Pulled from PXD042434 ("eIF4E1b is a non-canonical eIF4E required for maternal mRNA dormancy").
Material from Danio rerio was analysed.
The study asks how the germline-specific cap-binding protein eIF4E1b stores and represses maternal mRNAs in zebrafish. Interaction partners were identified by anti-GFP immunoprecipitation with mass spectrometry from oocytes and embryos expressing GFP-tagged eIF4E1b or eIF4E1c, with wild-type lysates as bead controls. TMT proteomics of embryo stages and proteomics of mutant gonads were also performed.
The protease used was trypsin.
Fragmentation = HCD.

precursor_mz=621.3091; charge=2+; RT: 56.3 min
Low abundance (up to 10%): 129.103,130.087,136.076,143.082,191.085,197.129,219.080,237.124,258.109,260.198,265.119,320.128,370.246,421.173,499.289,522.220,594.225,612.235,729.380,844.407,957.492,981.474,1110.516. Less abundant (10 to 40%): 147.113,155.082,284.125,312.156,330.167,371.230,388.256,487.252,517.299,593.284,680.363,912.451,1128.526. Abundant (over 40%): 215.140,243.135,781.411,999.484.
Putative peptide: LESMTYEQLK
Confidence: 99%
Not ruled out: nothing close
Modified residues: none
Molecular formula: C54H88N12O19S
Precursor error: +2.2 ppm
Intensity explained: 84%
Residues the ladder does not order: none
Ion assignments: 147.113 -> y1 | 260.198 -> y2 | 388.256 -> y3 | 517.299 -> y4 | 680.363 -> y5 | 781.411 -> y6 | 912.451 -> y7 | 999.484 -> y8 | 1128.526 -> y9 | 243.135 -> b2 | 330.167 -> b3 | 129.103 -> y1-H2O | 130.087 -> y1-NH3 | 370.246 -> y3-H2O | 371.230 -> y3-NH3 | 499.289 -> y4-H2O | 981.474 -> y8-H2O | 1110.516 -> y9-H2O | 312.156 -> b3-H2O | 215.140 -> a2 | 191.085 -> int(SM-CO) | 219.080 -> int(SM) | 237.124 -> int(TY-CO) | 258.109 -> int(EQ) | 265.119 -> int(TY) | 320.128 -> int(SMT) | 421.173 -> int(YEQ) | 522.220 -> int(TYEQ) | 136.076 -> imm(Y)